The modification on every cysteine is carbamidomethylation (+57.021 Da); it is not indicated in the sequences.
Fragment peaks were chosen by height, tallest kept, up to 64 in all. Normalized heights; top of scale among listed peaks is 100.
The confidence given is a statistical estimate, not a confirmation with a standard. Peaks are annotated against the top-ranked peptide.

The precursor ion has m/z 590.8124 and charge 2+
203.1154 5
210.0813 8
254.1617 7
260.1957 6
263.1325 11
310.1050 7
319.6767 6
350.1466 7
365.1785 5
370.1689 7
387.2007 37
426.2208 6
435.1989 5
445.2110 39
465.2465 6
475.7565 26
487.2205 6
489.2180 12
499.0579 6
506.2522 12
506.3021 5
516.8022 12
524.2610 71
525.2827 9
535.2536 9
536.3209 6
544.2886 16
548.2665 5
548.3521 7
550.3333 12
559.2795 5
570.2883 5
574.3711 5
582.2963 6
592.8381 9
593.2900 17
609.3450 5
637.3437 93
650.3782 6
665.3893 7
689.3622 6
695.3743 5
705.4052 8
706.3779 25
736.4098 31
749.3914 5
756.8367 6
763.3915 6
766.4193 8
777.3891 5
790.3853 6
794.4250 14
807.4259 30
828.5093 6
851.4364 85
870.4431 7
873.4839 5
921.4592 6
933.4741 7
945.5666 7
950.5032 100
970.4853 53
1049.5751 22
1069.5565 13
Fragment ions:
  350.1466 internal-HPD
  370.1689 y(3)-NH3+
  387.2007 y(3)+
  426.2208 y(7)++
  445.2110 b(4)+
  465.2465 internal-DVIH
  475.7565 y(8)++
  506.2522 y(4)-H2O+
  524.2610 y(4)+
  525.2827 y(9)++
  544.2886 b(5)+
  582.2963 precursor-NH3++
  637.3437 y(5)+
  736.4098 y(6)+
  794.4250 b(7)+
  851.4364 y(7)+
  933.4741 y(8)-NH3+
  950.5032 y(8)+
  1049.5751 y(9)+
Leading candidate: MVVDVIHPDR, 99%
Modifications: none
Monoisotopic mass: 1179.6070 Da
Matched intensity: 59%
Precursor neutral mass: 1179.610 Da
Specificity: one end was not made by the enzyme
Stretches of unproven order: P8-R10

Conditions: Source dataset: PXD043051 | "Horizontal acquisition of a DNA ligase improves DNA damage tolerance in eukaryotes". The sample under study is from Adineta vaga. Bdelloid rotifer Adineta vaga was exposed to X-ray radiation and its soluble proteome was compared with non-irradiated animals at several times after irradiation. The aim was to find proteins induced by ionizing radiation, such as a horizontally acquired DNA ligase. The sample: material: whole animal soluble protein extract. Proteolytic enzyme: trypsin. The mass spectrometer was timsTOF Pro.